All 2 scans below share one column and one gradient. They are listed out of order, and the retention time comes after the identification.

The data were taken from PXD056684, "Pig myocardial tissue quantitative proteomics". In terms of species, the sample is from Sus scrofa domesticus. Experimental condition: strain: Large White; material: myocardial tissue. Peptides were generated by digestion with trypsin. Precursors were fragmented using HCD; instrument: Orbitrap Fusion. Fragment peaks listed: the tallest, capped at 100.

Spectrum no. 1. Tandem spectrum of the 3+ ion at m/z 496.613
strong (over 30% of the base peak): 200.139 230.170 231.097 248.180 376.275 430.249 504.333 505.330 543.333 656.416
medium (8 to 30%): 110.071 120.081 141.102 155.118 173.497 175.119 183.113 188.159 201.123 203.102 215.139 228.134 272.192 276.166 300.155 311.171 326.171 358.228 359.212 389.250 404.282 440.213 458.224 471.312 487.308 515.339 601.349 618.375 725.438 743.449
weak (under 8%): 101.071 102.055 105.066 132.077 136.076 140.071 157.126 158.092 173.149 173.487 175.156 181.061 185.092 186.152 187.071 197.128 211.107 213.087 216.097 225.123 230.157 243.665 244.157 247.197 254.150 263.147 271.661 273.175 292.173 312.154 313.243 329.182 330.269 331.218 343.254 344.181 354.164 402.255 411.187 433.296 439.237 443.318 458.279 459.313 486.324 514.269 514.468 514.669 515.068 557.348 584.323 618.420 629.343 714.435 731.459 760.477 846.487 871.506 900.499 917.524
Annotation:
ion	m/z
cleaved tag	230.170
a2+	200.139
y1+	376.275
y2+	504.333
b2+	228.134
y3-NH3+	601.349
y3+	618.375
y2-NH3+	487.308
b3-H2O+	311.171
b4-H2O+	440.213
b4+	458.224
IAD internal	300.155
ITE-H2O internal	326.171
imm(Q)	101.071
ITE internal	344.181
y4+	731.459
y6-NH3+	900.499
y5+	846.487
y2-NH3++	244.157
y6+	917.524
b3+	329.182
y2-H2O+	486.324
imm(E)	102.055
y4-NH3+	714.435
b2-NH3+	211.107
b3-NH3+	312.154
Proposed peptides:
1. NITEIADLNQK(tmt) 99%
RT: 83.4 min

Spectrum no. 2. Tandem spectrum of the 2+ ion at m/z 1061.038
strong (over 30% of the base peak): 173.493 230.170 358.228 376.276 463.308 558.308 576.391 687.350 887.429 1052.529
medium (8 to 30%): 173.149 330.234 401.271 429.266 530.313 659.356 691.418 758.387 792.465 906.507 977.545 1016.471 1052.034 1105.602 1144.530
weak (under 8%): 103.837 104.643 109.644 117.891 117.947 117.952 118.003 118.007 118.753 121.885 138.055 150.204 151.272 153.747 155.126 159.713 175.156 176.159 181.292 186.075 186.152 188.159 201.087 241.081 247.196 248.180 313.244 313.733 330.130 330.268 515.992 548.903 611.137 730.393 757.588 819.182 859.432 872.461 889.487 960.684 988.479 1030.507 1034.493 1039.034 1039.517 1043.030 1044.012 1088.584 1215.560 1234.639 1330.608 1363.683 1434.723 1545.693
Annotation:
ion	m/z
cleaved tag	230.170
y3+	576.391
b1+	358.228
y2+	463.308
b4+	687.350
y1+	376.276
b3+	558.308
prec-NH3++	1052.529
b6+	887.429
b2+	429.266
b5+	758.387
a1+	330.234
b7+	1016.471
y7+	977.545
y5+	792.465
prec-H2O++	1052.034
b8+	1144.530
y6+	906.507
y4+	691.418
a4+	659.356
a3+	530.313
y8+	1105.602
a2+	401.271
a7+	988.479
a6+	859.432
y9+	1234.639
y8-NH3+	1088.584
y10+	1363.683
y11+	1434.723
b9+	1215.560
a5+	730.393
b12+	1545.693
AE internal	201.087
y6-NH3+	889.487
AEE internal	330.130
Proposed peptides:
1. (tmt)-QAEEAEEQANTN(deam)LSK(tmt) 99%
RT: 54.8 min